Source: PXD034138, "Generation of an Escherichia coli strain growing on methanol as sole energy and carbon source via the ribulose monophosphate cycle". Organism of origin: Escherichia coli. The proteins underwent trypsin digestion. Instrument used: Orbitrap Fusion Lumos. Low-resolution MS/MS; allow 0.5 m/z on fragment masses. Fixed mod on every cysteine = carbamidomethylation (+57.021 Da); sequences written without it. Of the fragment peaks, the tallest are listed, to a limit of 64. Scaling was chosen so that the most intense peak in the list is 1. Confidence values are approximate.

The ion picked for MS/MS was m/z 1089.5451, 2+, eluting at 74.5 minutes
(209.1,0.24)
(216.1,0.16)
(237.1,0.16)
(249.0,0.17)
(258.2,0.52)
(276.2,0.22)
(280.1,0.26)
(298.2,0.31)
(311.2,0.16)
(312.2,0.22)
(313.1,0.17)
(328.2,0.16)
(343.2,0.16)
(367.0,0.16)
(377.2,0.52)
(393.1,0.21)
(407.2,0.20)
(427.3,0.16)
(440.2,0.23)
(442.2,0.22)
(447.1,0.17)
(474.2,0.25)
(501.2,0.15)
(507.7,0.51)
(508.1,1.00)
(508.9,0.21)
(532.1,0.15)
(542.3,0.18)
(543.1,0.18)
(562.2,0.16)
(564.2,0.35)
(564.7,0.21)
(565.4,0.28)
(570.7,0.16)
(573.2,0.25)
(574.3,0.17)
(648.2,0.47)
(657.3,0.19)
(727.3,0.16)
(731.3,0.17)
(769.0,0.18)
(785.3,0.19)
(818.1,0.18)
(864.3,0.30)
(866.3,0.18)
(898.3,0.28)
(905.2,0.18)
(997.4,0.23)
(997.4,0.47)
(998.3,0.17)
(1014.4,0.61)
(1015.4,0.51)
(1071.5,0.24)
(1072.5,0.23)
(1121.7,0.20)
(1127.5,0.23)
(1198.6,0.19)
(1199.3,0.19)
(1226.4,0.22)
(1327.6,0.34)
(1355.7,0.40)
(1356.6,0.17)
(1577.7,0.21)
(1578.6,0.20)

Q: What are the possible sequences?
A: RIHYSQNDLVEYSPVTEK
Confidence in the match: very strong
Close rivals: none close

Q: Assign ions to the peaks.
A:
1014.4 b8
377.2 y3
997.4 b8-17
1355.7 b11
564.2 b9^2
573.2 y5
1127.5 b9
276.2 y2
1577.7 a13
407.2 b3
1198.6 a10
657.3 b5
785.3 b6
542.3 a4
1356.6 b11+i
998.3 b8-17+i

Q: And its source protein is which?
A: Beta-lactamase (blaTEM-1, Q4AE67), residues 92 to 109.

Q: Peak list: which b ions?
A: b3, b5, b6, b8, b9 and b11.